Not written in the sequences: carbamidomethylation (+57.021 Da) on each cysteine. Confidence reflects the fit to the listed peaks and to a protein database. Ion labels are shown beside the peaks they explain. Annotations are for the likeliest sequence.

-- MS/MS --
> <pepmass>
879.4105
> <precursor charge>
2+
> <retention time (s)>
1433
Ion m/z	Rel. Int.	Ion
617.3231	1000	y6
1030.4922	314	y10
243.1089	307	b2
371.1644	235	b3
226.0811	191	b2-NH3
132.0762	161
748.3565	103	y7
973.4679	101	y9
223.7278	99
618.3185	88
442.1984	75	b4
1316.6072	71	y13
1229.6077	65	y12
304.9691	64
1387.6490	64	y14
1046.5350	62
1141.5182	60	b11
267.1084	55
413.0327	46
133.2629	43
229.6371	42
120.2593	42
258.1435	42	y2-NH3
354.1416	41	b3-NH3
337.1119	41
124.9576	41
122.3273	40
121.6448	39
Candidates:
- NQQASAQGPQMPGSTQK	99%
Modifications: none
Elemental formula: C70H116N24O27S
Matched intensity: 76%
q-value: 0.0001
From protein: Polyhomeotic-like protein 1 (Phc1, Q64028)
Protein positions: 212-228
Observed mass: 1756.806 Da

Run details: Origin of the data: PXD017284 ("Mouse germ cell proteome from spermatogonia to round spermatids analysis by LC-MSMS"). Species sampled: Mus musculus. The sample: material: male germ cells; fraction: fraction 2. Digestion protease: trypsin. Recorded with HCD fragmentation (instrument: Q Exactive HF).